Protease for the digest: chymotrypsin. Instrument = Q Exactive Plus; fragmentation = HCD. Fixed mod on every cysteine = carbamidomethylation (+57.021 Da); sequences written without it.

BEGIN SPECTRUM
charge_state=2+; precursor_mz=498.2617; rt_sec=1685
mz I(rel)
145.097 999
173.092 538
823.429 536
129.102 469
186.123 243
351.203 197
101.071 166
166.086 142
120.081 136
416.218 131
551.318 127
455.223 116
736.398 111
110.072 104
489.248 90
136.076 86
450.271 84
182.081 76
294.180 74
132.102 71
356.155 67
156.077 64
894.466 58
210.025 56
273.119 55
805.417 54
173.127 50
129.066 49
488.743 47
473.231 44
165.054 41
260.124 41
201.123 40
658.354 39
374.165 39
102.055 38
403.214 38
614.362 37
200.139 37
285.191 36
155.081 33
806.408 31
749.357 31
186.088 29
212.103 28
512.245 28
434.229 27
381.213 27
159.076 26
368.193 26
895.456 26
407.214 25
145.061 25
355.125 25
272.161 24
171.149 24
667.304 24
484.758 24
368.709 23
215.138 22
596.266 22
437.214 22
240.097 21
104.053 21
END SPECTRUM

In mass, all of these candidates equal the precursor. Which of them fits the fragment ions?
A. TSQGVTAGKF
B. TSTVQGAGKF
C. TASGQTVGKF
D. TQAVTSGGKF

Option: C; peptide: TASGQTVGKF. Matches among the b and y ions: 6 for A, 4 for B, 10 for C and 4 for D.

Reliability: very high, 99%
Matched peaks:
- 101.071: immonium Q
- 120.081: immonium F
- 145.061: int(SG)
- 145.097: a2
- 155.081: b2-H2O
- 159.076: int(AS)
- 166.086: y1
- 173.092: b2
- 173.127: int(TV-CO)
- 186.088: int(GQ)
- 186.123: int(GK)
- 201.123: int(TV)
- 260.124: b3
- 273.119: int(SGQ)
- 285.191: int(VGK)
- 294.180: y2
- 351.203: y3
- 374.165: int(SGQT)
- 403.214: y8-H2O++
- 450.271: y4
- 551.318: y5
- 736.398: y7
- 805.417: y8-H2O
- 806.408: y8-NH3
- 823.429: y8
- 894.466: y9